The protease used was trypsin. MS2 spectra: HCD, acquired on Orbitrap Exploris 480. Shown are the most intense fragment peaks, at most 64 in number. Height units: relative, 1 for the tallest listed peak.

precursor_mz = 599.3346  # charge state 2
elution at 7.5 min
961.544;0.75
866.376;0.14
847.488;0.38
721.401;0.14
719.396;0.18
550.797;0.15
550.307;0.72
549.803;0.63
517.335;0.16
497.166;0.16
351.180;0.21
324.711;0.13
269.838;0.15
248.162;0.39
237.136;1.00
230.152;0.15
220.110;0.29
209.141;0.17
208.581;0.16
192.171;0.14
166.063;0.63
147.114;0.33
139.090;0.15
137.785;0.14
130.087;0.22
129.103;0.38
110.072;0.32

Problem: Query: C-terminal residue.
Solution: The residue is lysine (K).

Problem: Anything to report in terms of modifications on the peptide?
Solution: No.

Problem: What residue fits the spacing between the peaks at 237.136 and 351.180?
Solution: The gap comes to 114.044. The residue that fits is asparagine (N), residue mass 114.043.

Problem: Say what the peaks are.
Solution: 147.114: y(1) | 248.162: y(2) | 517.335: y(5) | 719.396: y(7) | 847.488: y(8) | 961.544: y(9) | 549.803: y(10)++ | 237.136: b(2) | 351.180: b(3) | 129.103: y(1)-H2O | 130.087: y(1)-NH3 | 230.152: y(2)-H2O | 209.141: a(2) | 110.072: imm H | 550.307: y(10)++ isotope

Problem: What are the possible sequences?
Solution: VHNKSDVGITK, 0.99

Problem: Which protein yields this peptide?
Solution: Uncharacterized protein (C3Y92_17130, A0A4P6HNP7, Solidesulfovibrio carbinolicus), residues 57 to 67.

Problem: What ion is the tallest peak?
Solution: That peak, m/z 237.136, is b(2): the first 2 residues (VH), charge 1+.